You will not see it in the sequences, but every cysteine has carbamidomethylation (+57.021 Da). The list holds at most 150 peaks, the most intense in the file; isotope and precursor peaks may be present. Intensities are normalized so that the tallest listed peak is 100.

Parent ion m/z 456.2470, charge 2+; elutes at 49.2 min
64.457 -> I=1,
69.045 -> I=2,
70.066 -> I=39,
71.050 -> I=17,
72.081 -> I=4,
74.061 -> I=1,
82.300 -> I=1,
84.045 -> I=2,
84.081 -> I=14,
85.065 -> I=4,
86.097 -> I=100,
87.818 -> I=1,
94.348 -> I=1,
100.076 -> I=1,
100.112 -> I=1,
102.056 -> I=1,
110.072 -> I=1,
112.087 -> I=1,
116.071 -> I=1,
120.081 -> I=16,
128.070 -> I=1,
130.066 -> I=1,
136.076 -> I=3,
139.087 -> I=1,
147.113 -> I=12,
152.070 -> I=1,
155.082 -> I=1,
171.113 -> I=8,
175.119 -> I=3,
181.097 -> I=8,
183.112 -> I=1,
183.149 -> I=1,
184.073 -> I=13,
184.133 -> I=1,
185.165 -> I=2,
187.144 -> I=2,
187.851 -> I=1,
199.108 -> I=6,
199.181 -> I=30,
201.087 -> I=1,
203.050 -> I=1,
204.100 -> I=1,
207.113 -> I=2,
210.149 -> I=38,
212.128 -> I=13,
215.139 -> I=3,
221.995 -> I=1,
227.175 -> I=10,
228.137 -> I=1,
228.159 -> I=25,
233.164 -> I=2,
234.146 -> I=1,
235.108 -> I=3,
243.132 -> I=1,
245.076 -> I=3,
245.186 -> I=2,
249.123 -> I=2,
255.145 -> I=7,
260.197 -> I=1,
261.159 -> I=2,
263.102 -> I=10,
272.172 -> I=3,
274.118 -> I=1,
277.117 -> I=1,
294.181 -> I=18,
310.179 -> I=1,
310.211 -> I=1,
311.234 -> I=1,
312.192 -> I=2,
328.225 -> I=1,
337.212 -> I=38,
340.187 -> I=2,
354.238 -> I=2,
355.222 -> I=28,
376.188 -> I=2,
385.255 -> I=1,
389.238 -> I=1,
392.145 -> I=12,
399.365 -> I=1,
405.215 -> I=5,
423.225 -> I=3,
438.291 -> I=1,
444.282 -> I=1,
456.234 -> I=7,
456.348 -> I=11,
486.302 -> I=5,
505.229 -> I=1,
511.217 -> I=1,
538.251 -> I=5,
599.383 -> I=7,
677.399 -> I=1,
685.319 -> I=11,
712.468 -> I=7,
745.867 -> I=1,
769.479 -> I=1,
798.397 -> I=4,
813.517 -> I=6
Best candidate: LLFDEFK
Probability: 90%
Modified residues: none
Formula: C45H66N8O12
Theoretical neutral mass: 910.4800 Da
Share of listed intensity explained: 39%
Backbone bonds with an ion: 6 of 6
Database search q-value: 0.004
Source protein: Pirin (PIR, A0A8C0YXE9)
Order not shown by the fragments: none
Peak assignments: 84.045 immonium E-18; 84.081 immonium K-17; 86.097 immonium L/I; 102.056 immonium E; 120.081 immonium F; 147.113 y1; 199.181 a2; 227.175 b2; 294.181 y2; 376.188 LFD internal; 392.145 FDE internal; 405.215 y3-18; 423.225 y3; 505.229 LFDE internal; 538.251 y4; 685.319 y5; 798.397 y6

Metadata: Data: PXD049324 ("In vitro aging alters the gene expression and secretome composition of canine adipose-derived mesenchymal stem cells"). The sample derives from Canis lupus familiaris. Cleavage enzyme: trypsin. The data come from Q Exactive Plus.